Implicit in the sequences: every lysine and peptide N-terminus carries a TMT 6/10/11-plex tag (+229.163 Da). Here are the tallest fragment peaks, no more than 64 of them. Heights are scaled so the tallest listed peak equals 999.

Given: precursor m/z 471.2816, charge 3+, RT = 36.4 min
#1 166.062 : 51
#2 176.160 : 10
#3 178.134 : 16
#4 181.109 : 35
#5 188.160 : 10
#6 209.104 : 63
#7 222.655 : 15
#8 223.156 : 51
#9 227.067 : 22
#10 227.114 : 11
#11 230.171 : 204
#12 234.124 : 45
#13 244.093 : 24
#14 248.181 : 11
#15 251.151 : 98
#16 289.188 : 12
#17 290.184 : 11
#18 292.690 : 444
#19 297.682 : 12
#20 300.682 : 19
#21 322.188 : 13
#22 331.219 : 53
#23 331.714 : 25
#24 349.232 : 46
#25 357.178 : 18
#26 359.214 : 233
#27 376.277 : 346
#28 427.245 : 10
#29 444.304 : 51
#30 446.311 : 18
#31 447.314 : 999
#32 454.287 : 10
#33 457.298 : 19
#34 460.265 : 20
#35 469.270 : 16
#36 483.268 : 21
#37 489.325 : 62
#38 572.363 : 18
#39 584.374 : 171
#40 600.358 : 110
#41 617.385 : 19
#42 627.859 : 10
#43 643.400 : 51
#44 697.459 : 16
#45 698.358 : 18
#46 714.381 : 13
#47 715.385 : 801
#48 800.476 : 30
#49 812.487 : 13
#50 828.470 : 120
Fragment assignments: {"y1 +K": 376.277, "y2 +A": 447.314, "y3 +H": 584.374, "y3++": 292.690, "y4 +L": 697.459, "y4++": 349.232, "y5 +D": 812.487, "b1 +E": 359.214, "b3 +IQ": 600.358, "b4 +D": 715.385, "b5 +L": 828.470, "b6++ +H": 483.268, "b2-H2O": 454.287, "b4-NH3": 698.358, "a1": 331.219, "a2": 444.304, "a3": 572.363, "a5": 800.476, "HA-CO internal": 181.109, "HA internal": 209.104, "LH-CO internal": 223.156, "QD internal": 244.093, "LH internal": 251.151, "LHA internal": 322.188, "IQD internal": 357.178, "tag ion": 230.171}
Suggested sequence: EIQDLHAK
Confidence in the match: 99%
Formula: C57[13C]8H108N14[15N]2O18; Calculated mass: 1410.8237 Da; Intensity explained: 89%; Bonds covered: 6 of 7; Protein match: Protein hook (hook, Q24185); Position in protein: 381-388; Organism: Drosophila melanogaster; Neutral mass: 1410.823 Da; Order taken from the database: I2-Q3

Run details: Origin (species): Drosophila melanogaster. Recorded for this sample: run type: fraction series; strain: w1118; material: thorax (skeletal muscle), male; mixed conditions: age 1 week and 8 weeks; fraction: 12. The enzyme used for digestion was trypsin. Run on Orbitrap Fusion, fragmented with HCD.